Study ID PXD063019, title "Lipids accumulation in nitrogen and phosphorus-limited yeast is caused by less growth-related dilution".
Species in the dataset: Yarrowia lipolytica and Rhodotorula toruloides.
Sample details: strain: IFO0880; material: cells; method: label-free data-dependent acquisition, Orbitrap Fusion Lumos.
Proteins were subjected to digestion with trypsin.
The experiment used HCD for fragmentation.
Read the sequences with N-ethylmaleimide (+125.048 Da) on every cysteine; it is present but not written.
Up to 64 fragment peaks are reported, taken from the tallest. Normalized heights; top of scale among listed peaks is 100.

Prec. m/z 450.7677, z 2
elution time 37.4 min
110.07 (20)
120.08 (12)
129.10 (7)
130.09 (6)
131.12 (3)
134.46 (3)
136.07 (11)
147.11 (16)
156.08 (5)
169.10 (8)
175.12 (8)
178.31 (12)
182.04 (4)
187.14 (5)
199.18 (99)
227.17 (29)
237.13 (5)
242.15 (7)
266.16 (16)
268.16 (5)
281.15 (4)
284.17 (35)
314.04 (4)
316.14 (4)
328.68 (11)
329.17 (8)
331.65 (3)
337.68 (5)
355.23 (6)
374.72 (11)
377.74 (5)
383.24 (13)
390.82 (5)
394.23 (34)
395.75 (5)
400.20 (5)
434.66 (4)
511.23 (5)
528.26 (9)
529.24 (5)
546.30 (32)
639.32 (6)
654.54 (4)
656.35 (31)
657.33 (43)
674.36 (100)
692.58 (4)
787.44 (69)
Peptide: ILQYVHK
Probability: 0.70
Runners-up: LLQYVHK, probability 0.30
I/L variants: identical fragment masses.
Labelled peaks (top candidate): y5 = 674.36; a2 = 199.18; y6 = 787.44; y5-NH3 = 657.33; y2 = 284.17; y6^2+ = 394.23; y4 = 546.30; b2 = 227.17; imm(H) = 110.07; y2-H2O = 266.16; y1 = 147.11; y3 = 383.24; imm(Y) = 136.07; y5-NH3^2+ = 329.17; y1-H2O = 129.10; internal LQ = 242.15; y1-NH3 = 130.09; b3 = 355.23; y5^2+ = 337.68; internal VH = 237.13; internal YVH = 400.20